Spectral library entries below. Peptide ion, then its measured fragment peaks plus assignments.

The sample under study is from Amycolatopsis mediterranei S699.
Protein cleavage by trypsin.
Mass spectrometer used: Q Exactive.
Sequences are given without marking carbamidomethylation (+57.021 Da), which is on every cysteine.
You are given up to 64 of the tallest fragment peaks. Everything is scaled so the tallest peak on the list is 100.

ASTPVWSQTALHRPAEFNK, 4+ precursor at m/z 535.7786
147.113: 13 (y1)
153.102: 9
157.133: 19
159.076: 14 (b2)
159.092: 37 (imm W)
169.133: 87
175.120: 14
178.053: 36
183.149: 16
185.128: 19
197.128: 35
199.108: 15
201.123: 32
207.113: 9
211.144: 17
226.119: 7
227.103: 14
229.118: 9
235.108: 10
242.113: 26 (b3-H2O)
261.156: 11 (y2)
280.165: 19
304.161: 13
383.211: 13 (internal PVW)
408.223: 10 (y3)
421.740: 100
478.765: 55
499.763: 30 (y8²⁺)
546.283: 13
556.303: 33 (y9²⁺)
556.613: 14
580.273: 13
591.824: 29 (y10²⁺)
616.380: 34
627.666: 16 (y16³⁺)
642.344: 37 (y11²⁺)
651.308: 31
681.338: 9
697.860: 16 (y12-NH3²⁺)
705.357: 18 (y6)
706.375: 16 (y12²⁺)
709.342: 9
722.347: 29
740.888: 9 (y13-H2O²⁺)
741.390: 13 (y13-H2O²⁺ 13C)
745.407: 28
746.389: 31
749.891: 56 (y13²⁺)
769.879: 8
770.377: 9
779.390: 8
825.411: 8
833.924: 12 (y14-H2O²⁺)
834.418: 17 (y14-NH3²⁺)
842.474: 39
842.931: 79 (y14²⁺)
859.469: 19
861.450: 12 (y7)
885.409: 37
892.463: 21 (y15²⁺)
956.484: 21
957.465: 9
998.517: 16 (y8)
1111.601: 8 (y9)
P(correct): 99%

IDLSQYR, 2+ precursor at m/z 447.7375
69.070: 4
70.066: 5
72.081: 10
84.045: 8 (imm Q-NH3)
84.081: 2
86.097: 100 (imm L/I)
101.071: 3 (imm Q)
102.055: 2
110.071: 4
120.081: 4
129.102: 5
136.075: 2 (imm Y)
157.133: 2
158.093: 2 (y1-NH3)
173.128: 4
175.119: 10 (y1)
178.054: 2
183.112: 6
189.087: 2
195.087: 2
201.123: 14 (a2)
207.867: 3
210.025: 7
216.097: 1 (internal SQ)
229.118: 16 (b2)
272.169: 2
321.156: 2 (y2-NH3)
338.181: 3 (y2)
369.225: 1
435.270: 2
443.727: 1
466.240: 4 (y3)
474.268: 1
553.271: 21 (y4)
564.316: 1
666.355: 31 (y5)
692.372: 2
763.376: 2 (y6-H2O)
781.381: 26 (y6)
P(correct): 99%

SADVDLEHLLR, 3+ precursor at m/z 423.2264
110.071: 8 (imm H)
129.102: 4
131.081: 100 (a2)
159.076: 31 (b2)
175.119: 18 (y1)
187.108: 53 (internal DV-CO)
201.123: 6 (internal DL-CO)
215.102: 15 (internal DV)
229.119: 4 (internal DL)
269.675: 6 (y4²⁺)
274.103: 6 (b3)
288.204: 5 (y2)
330.128: 16 (internal DVD)
401.287: 14 (y3)
448.253: 18 (y7²⁺)
497.787: 13 (y8²⁺)
538.345: 33 (y4)
555.299: 14 (y9²⁺)
634.320: 5
667.387: 38 (y5)
780.467: 15 (y6)
895.499: 46 (y7)
P(correct): 99%

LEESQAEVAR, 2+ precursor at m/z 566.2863
84.045: 6 (imm E-H2O)
84.081: 7
86.097: 100 (imm L/I)
88.039: 3
92.017: 5
101.071: 3 (imm Q)
102.055: 8 (imm E)
110.071: 7
129.102: 14
141.102: 3
144.048: 34
160.043: 3
169.097: 2
175.119: 24 (y1)
178.053: 21
185.164: 11
186.124: 8
187.144: 3
194.031: 3
197.127: 2
200.139: 7
201.123: 3
210.025: 45
213.086: 8
214.118: 3
215.139: 65 (a2)
231.096: 3 (internal EE-CO)
233.128: 5
243.133: 46 (b2)
246.155: 3 (y2)
259.092: 3 (internal EE)
261.122: 3
273.133: 3
296.043: 7
337.072: 6
338.054: 6
341.218: 2
342.130: 3
360.138: 3
372.176: 8 (b3)
437.262: 8
455.216: 6
473.219: 3
489.235: 9
496.259: 8
497.267: 10
546.262: 65
557.793: 8
615.302: 3
659.346: 30
688.328: 3
689.327: 3
702.354: 3
760.392: 40 (y7)
871.427: 10 (y8-H2O)
873.516: 6
889.436: 70 (y8)
899.429: 3
904.441: 6
917.438: 7
918.442: 8
957.495: 2
1000.466: 6 (y9-H2O)
1018.481: 25 (y9)
P(correct): 99%